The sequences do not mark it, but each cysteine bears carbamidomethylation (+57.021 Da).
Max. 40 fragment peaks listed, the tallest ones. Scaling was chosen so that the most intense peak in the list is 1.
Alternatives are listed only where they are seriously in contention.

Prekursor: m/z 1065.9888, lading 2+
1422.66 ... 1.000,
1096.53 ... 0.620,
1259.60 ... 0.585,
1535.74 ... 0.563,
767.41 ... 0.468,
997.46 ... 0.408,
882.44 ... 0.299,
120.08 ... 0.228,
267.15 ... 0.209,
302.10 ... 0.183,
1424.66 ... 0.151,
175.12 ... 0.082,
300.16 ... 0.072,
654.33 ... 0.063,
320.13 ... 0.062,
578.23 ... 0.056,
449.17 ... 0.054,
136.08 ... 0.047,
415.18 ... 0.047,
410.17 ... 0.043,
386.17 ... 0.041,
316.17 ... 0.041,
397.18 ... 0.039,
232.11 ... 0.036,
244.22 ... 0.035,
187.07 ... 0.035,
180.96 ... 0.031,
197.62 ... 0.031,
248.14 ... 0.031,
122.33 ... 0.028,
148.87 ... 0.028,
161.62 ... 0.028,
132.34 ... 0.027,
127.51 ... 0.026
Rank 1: FFDGELYYVDDLSTYQR - confident
Mods: none; Chemical formula: C99H135N21O32; Calculated monoisotopic mass: 2129.9582 Da; Precursor error: +2.3 ppm; Bonds covered: 10 of 16; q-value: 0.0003; From protein: Prostamide/prostaglandin F synthase (LOC113507591, A0A7E5X1E3); Location: 127-143; Neutral mass: 2129.963 Da; Order not shown by the fragments: F1-D3, G4-E5, S13-Q16
Ions assigned:
175.12 → y(1)
654.33 → y(5)
767.41 → y(6)
882.44 → y(7)
997.46 → y(8)
1096.53 → y(9)
1259.60 → y(10)
1422.66 → y(11)
1535.74 → y(12)
410.17 → b(3)
578.23 → b(5)-H2O
267.15 → a(2)
187.07 → internal-GE
300.16 → internal-GEL
302.10 → internal-DGE
320.13 → internal-FDG
415.18 → internal-DGEL
449.17 → internal-FDGE
120.08 → imm F
136.08 → imm Y

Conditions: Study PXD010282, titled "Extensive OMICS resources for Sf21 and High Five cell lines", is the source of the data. The study's record names Spodoptera frugiperda and Trichoplusia ni. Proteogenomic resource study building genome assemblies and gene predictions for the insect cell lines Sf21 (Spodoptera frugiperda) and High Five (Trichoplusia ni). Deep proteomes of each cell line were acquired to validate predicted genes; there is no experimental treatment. Conditions of this sample: strain: High Five; material: cells; extract: tryptic peptides, high pH reversed-phase prefractionated; method: MaxQuant Andromeda peak list, HCD FTMS. The peptides result from digestion with trypsin. Peaks come from MaxQuant's processed lists, in which most multiply charged fragments are given as 1+.